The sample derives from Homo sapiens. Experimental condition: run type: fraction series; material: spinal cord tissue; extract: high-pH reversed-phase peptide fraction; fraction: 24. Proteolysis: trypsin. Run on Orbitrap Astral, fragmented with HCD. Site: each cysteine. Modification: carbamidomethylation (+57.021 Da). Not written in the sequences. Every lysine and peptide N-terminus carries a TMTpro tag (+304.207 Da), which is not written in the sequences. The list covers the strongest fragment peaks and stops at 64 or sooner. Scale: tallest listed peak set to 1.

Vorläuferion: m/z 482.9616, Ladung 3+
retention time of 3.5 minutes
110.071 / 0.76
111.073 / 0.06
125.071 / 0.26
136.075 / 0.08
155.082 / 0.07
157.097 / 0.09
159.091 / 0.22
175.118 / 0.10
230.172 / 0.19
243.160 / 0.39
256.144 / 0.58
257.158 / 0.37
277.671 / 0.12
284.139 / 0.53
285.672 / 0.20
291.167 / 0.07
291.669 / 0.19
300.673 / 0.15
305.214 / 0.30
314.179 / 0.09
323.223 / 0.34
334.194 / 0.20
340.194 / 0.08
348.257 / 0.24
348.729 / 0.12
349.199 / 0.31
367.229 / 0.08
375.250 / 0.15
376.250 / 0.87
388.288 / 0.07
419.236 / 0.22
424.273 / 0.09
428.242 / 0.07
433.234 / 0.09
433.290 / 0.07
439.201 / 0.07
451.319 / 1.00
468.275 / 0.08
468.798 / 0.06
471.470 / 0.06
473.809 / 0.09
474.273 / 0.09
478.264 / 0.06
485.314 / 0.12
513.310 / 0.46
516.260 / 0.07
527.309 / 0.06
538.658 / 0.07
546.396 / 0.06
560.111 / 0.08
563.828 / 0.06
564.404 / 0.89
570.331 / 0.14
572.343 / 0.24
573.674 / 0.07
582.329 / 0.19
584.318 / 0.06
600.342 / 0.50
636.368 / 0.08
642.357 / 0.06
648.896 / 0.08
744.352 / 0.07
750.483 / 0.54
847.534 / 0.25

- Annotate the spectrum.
  y1 at 451.319, y2 at 564.404, y3 at 750.483, y4 at 847.534, y4²⁺ at 424.273, b1 at 376.250, b2 at 513.310, b2²⁺ at 257.158, b3 at 600.342, b3²⁺ at 300.673, b4²⁺ at 349.199, y2-H2O at 546.396, y3-NH3²⁺ at 367.229, y6-H2O²⁺ at 527.309, b3-H2O at 582.329, b3-H2O²⁺ at 291.669, b4-H2O²⁺ at 340.194, b5-H2O²⁺ at 433.234, a1 at 348.257, a2 at 485.314, a3 at 572.343, internal PW-CO at 256.144, internal PW at 284.139, imm. H at 110.071, imm. W at 159.091, cleaved tag at 305.214, imm. H+i at 111.073

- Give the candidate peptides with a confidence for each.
  1. AHSPWLK | 0.99

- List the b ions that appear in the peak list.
  b1, b2, b3 and b4.

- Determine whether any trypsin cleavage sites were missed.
  No.

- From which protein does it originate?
  Complement C4-A (C4A, P0C0L4), residues 112 to 118 (not unique: other genes encoding it, 1).